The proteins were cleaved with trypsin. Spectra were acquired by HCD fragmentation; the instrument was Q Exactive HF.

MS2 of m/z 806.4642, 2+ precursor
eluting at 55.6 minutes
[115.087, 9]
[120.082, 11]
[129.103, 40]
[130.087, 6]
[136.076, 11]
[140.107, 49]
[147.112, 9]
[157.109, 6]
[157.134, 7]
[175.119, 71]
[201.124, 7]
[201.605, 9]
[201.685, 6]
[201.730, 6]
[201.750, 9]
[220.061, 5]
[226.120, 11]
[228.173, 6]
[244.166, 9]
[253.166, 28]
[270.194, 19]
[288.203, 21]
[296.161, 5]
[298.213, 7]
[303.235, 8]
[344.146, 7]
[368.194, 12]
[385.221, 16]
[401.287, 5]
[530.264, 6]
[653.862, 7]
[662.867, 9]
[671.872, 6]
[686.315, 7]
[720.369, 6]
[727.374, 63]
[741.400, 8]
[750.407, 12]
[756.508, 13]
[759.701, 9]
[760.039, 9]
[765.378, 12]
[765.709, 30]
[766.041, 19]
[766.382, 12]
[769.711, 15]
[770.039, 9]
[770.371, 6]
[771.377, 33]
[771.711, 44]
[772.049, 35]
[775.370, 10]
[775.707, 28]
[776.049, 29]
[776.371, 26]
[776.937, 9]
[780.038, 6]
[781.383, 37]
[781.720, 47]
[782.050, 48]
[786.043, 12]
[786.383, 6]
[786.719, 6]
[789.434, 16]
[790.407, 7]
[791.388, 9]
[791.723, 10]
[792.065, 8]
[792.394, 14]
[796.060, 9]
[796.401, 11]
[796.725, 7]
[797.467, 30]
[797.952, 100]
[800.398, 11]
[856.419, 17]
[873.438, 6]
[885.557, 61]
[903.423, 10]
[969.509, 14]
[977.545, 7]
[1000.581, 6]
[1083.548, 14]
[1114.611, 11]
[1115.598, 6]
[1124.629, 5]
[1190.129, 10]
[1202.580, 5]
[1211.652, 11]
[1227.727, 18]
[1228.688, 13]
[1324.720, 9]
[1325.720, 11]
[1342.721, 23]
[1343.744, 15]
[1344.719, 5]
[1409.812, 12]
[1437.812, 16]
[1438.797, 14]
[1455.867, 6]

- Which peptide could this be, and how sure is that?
  IRDLNDEINKLLR
Assignment confidence: 99%

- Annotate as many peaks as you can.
  - y1-H2O, 157.109
- y1, 175.119
- b2-NH3, 253.166
- b2, 270.194
- y2, 288.203
- b3-NH3, 368.194
- b3, 385.221
- y3, 401.287
- b11-H2O^2+, 653.862
- b11^2+, 662.867
- y11^2+, 671.872
- b6, 727.374
- y12-NH3^2+, 741.400
- y6, 756.508
- precursor-H2O^2+, 797.467
- precursor-NH3^2+, 797.952
- b7, 856.419
- y7, 885.557
- b8, 969.509
- y8, 1000.581
- b9, 1083.548
- y9, 1114.611
- b10, 1211.652
- y10, 1227.727
- b11, 1324.720
- y11-NH3, 1325.720
- y11, 1342.721
- a12, 1409.812
- b12, 1437.812

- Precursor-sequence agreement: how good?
  We calculate m/z 806.4625, so the error is +2.1 ppm.

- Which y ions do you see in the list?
  y1, y2, y3, y6, y7, y8, y9, y10 and y11.